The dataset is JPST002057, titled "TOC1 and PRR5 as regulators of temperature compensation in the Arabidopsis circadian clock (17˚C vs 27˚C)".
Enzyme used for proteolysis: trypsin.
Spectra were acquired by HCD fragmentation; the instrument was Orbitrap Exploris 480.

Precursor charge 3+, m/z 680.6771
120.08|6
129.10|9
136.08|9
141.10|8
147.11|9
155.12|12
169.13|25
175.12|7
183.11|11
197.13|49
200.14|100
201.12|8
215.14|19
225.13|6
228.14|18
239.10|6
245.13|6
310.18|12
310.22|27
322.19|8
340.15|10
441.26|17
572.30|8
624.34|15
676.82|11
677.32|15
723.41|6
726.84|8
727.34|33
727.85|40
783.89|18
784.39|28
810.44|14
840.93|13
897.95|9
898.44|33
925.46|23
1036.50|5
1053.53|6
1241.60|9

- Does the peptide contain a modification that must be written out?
  The answer is no.

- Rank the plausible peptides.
  NIPVIMMSTQDSVNTVYK (prob. 0.99)

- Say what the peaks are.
  m/z 147.11: y1 +K
m/z 310.18: y2 +Y
m/z 624.34: y5 +NTV
m/z 723.41: y6 +V
m/z 810.44: y7 +S
m/z 925.46: y8 +D
m/z 1053.53: y9 +Q
m/z 1241.60: y11 +ST
m/z 228.14: b2 +NI
m/z 129.10: y1-H2O
m/z 1036.50: y9-NH3
m/z 897.95: y16-H2O^2
m/z 898.44: y16-NH3^2
m/z 200.14: a2
m/z 310.22: internal IPV
m/z 441.26: internal PVIM
m/z 572.30: internal PVIMM
m/z 136.08: imm Y

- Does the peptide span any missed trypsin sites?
  There are none.

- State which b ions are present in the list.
  b2.